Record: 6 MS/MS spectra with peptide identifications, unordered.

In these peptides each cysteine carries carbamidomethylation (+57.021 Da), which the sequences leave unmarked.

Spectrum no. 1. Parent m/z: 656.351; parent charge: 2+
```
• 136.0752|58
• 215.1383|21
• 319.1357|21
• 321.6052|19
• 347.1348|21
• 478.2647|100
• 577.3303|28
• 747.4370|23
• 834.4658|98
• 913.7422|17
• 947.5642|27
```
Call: GGSYISGIVPSFK, probability 0.90
Mods: none; Molecular formula: C61H94N14O18; Monoisotopic mass: 1310.6871 Da; Share of listed intensity explained: 82%; Protein: Protein lgg-2 (lgg-2, Q23536); Residues: 6-18
What each peak is: 136.0752 -> Y immonium; 347.1348 -> b4-H2O; 478.2647 -> y4; 577.3303 -> y5; 747.4370 -> y7; 834.4658 -> y8; 947.5642 -> y9

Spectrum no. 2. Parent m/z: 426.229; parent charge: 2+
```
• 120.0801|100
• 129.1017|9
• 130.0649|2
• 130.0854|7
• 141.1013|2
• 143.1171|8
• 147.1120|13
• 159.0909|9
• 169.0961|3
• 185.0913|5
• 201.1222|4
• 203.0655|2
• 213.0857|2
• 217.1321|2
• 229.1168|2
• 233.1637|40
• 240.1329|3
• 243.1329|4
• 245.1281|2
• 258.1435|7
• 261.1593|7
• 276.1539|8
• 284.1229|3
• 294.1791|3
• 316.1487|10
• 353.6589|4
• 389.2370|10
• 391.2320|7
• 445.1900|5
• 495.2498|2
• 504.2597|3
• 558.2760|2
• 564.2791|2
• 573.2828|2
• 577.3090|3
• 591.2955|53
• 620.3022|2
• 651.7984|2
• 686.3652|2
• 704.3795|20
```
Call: FLSDLEK, probability 0.99
Mods: none; Molecular formula: C39H62N8O13; Monoisotopic mass: 850.4436 Da; Share of listed intensity explained: 82%; Protein: Condensin complex subunit 1 (dpy-28, Q9U2M1); Residues: 1072-1078
What each peak is: 120.0801 -> F immonium; 129.1017 -> y1-H2O; 130.0854 -> y1-NH3; 147.1120 -> y1; 201.1222 -> LS internal; 203.0655 -> SD internal; 229.1168 -> DL internal; 233.1637 -> a2; 243.1329 -> LE internal; 258.1435 -> y2-H2O; 261.1593 -> b2; 276.1539 -> y2; 316.1487 -> LSD internal; 389.2370 -> y3; 445.1900 -> SDLE internal; 504.2597 -> y4; 573.2828 -> y5-H2O; 591.2955 -> y5; 686.3652 -> y6-H2O; 704.3795 -> y6

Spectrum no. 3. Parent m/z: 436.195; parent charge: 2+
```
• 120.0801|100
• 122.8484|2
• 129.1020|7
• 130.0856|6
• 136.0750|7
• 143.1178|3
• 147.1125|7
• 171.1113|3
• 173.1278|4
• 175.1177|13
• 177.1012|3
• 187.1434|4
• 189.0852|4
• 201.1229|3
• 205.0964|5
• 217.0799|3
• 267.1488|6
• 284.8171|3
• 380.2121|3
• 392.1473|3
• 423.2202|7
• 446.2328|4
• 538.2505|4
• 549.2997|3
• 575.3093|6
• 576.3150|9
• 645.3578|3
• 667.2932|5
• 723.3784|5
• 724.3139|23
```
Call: FGEDFEK, probability 0.99
Mods: none; Molecular formula: C40H54N8O14; Monoisotopic mass: 870.3759 Da; Share of listed intensity explained: 66%
What each peak is: 120.0801 -> F immonium; 129.1020 -> y1-H2O; 130.0856 -> y1-NH3; 147.1125 -> y1; 177.1012 -> a2; 205.0964 -> b2; 392.1473 -> EDF internal; 423.2202 -> y3; 538.2505 -> y4; 667.2932 -> y5; 724.3139 -> y6

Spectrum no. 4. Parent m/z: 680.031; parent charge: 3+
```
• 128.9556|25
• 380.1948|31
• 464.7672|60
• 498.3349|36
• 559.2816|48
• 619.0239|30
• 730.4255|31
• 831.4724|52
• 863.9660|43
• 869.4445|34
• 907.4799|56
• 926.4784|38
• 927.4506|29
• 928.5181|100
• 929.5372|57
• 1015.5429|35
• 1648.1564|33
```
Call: TFHALALDGPSPTMTPILR, probability 0.90
Mods: none; Molecular formula: C92H148N24O26S; Monoisotopic mass: 2037.0717 Da; Share of listed intensity explained: 52%; Protein: Guanylate kinase-like domain-containing protein (magu-3, P91182); Residues: 92-110
What each peak is: 464.7672 -> y8++; 498.3349 -> y4; 730.4255 -> y6; 831.4724 -> y7; 869.4445 -> b8; 926.4784 -> b9; 928.5181 -> y8; 1015.5429 -> y9

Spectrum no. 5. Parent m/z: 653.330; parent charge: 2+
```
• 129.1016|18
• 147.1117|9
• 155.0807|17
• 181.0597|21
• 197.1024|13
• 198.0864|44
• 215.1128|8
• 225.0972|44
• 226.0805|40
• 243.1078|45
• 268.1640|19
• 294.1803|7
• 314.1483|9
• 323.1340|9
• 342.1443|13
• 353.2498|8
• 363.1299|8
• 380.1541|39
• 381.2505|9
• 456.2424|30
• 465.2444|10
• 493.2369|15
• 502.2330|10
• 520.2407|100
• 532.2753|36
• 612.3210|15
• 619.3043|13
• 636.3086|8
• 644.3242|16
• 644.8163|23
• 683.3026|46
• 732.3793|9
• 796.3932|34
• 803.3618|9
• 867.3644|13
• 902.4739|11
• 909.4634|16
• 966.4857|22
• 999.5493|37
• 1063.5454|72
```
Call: QNPGLLYPM[Oxidation]EK, probability 0.99
Mods: oxidation on M9; Molecular formula: C58H92N14O18S; Monoisotopic mass: 1304.6435 Da; Share of listed intensity explained: 79%; Protein: FACT complex subunit SSRP1-A (hmg-4, P41848); Residues: 347-357
What each peak is: 129.1016 -> y1-H2O; 147.1117 -> y1; 155.0807 -> PG internal; 215.1128 -> a2; 225.0972 -> b2-H2O; 226.0805 -> b2-NH3; 243.1078 -> b2; 268.1640 -> PGL internal; 323.1340 -> b3-NH3; 380.1541 -> b4-NH3; 381.2505 -> PGLL internal; 456.2424 -> y4-CH4SO; 493.2369 -> b5-NH3; 502.2330 -> y4-H2O; 520.2407 -> y4; 532.2753 -> y9++; 619.3043 -> y5-CH4SO; 644.3242 -> prec-H2O++; 644.8163 -> prec-NH3++; 683.3026 -> y5; 796.3932 -> y6; 909.4634 -> y7; 966.4857 -> y8; 999.5493 -> y9-CH4SO; 1063.5454 -> y9

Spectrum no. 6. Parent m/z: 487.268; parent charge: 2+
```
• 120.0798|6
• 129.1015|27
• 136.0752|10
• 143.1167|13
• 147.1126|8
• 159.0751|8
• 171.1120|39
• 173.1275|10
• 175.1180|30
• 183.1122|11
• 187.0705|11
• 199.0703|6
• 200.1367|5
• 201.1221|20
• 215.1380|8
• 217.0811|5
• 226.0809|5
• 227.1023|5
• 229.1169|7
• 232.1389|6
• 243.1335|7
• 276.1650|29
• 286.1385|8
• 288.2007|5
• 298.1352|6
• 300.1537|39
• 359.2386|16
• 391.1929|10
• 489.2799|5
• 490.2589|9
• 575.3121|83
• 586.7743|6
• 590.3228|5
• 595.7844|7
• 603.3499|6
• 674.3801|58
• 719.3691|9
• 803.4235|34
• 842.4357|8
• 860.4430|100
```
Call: LGEVSEAIR, probability 0.99
Mods: none; Molecular formula: C41H72N12O15; Monoisotopic mass: 972.5240 Da; Share of listed intensity explained: 71%; Protein: Glycogen debranching enzyme (agl-1, O62334); Residues: 937-945
What each peak is: 143.1167 -> a2; 159.0751 -> GE-CO internal; 171.1120 -> b2; 175.1180 -> y1; 187.0705 -> GE internal; 199.0703 -> SE-H2O internal; 201.1221 -> EV-CO internal; 217.0811 -> SE internal; 229.1169 -> EV internal; 286.1385 -> GEV internal; 288.2007 -> y2; 300.1537 -> b3; 359.2386 -> y3; 575.3121 -> y5; 674.3801 -> y6; 803.4235 -> y7; 842.4357 -> y8-H2O; 860.4430 -> y8

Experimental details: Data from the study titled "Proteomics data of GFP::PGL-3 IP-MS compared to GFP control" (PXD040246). The sample under study is from Caenorhabditis elegans. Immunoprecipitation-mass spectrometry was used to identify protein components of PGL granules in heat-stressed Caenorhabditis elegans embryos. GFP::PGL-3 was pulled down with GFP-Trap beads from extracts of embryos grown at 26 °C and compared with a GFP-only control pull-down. Recorded for this sample: material: embryos; treatment: heat stress (26 °C); extract: GFP-Trap immunoprecipitation. The enzyme used for digestion was trypsin. Fragmentation: HCD; instrument: Orbitrap Exploris 480.